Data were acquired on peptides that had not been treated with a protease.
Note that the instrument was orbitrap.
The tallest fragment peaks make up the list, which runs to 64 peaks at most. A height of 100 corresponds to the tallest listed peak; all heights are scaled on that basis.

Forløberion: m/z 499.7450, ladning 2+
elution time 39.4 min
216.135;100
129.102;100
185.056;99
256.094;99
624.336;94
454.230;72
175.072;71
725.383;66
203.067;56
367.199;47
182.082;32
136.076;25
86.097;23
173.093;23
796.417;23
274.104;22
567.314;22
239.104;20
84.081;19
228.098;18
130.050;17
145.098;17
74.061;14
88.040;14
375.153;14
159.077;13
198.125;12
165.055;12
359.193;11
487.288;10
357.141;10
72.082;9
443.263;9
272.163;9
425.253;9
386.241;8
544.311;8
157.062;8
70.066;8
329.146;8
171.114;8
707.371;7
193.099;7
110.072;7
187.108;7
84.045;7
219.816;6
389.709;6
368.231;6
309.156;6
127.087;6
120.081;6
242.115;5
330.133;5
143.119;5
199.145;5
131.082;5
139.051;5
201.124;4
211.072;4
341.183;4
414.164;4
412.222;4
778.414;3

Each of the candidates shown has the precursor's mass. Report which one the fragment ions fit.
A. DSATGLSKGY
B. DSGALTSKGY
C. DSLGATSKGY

Candidate A.

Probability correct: 0.99
Peak identities:
- immonium T, 74.061
- immonium K-17, 84.081
- immonium L/I, 86.097
- a1, 88.040
- SA-28 internal, 131.082
- immonium Y, 136.076
- GL-28 internal, 143.119
- AT-28 internal, 145.098
- SA internal, 159.077
- GL internal, 171.114
- AT internal, 173.093
- a2, 175.072
- y1, 182.082
- b2-18, 185.056
- SK-18 internal, 198.125
- LS internal, 201.124
- b2, 203.067
- SK internal, 216.135
- y2, 239.104
- b3-18, 256.094
- TGL internal, 272.163
- b3, 274.104
- b4-18, 357.141
- TGLS internal, 359.193
- y3, 367.199
- b4, 375.153
- GLSK internal, 386.241
- y8-18^2, 389.709
- b5-18, 414.164
- y4, 454.230
- y5, 567.314
- y6, 624.336
- y7-18, 707.371
- y7, 725.383
- y8-18, 778.414
- y8, 796.417